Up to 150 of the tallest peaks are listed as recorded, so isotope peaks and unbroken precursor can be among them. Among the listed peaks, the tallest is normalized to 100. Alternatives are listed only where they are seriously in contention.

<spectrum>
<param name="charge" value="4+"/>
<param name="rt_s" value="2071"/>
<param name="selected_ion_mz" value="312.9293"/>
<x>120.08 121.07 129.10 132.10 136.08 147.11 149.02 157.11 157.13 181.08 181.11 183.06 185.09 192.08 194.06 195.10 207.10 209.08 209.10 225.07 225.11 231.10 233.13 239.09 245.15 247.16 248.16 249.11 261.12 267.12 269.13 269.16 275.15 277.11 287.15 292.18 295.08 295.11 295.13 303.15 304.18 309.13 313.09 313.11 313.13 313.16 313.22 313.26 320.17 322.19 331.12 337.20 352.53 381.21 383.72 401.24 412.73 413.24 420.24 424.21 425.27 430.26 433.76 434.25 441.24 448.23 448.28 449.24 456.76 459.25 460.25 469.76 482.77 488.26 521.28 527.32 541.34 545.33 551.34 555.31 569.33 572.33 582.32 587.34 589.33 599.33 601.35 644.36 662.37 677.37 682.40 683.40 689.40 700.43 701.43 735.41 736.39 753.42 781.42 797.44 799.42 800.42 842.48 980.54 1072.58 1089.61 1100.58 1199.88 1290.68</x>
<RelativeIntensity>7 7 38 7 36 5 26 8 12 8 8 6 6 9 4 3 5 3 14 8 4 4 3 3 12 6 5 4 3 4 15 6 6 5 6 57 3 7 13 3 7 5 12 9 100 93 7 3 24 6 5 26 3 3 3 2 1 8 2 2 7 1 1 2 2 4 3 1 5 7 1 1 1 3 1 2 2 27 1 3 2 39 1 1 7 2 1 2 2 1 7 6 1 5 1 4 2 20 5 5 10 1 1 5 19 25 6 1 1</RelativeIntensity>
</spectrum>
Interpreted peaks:
mz,ion
132.10,y1 +L
269.16,y2 +H
425.27,y3 +R
572.33,y4 +F
700.43,y5 +K
401.24,y6 2+ +T
320.17,b2 +RY
448.23,b3 +Q
677.37,b5 +TK
412.73,b6 2+ +F
980.54,b7 +R
555.31,y4-NH3
456.76,y7-NH3 2+
303.15,b2-NH3
1100.58,b8-NH3
292.18,a2
420.24,a3
441.24,int. FRH
569.33,int. KFRH
120.08,Imm-F
136.08,Imm-Y
449.24,b3 isotope
701.43,y5 isotope
Best match: RYQTKFRHL
How sure: secure, 99%
Modified residues: none
Chemical formula: C57H89N19O13
Mass error: -0.5 ppm
Matched intensity: 23%
Cleavages seen: 7 of 8
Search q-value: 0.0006
Source protein: Centrosomal protein of 89 kDa (CEP89, Q96ST8)

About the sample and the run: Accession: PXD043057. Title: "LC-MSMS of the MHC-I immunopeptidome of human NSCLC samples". Source species: Homo sapiens. Recorded for this sample: material: lung tumor tissue; clinical group: non-small cell lung carcinoma; extract: MHC class I immunoprecipitation (W6/32), eluted peptides. The spectra come from peptides that were not subjected to protease digestion. MS instrument: orbitrap.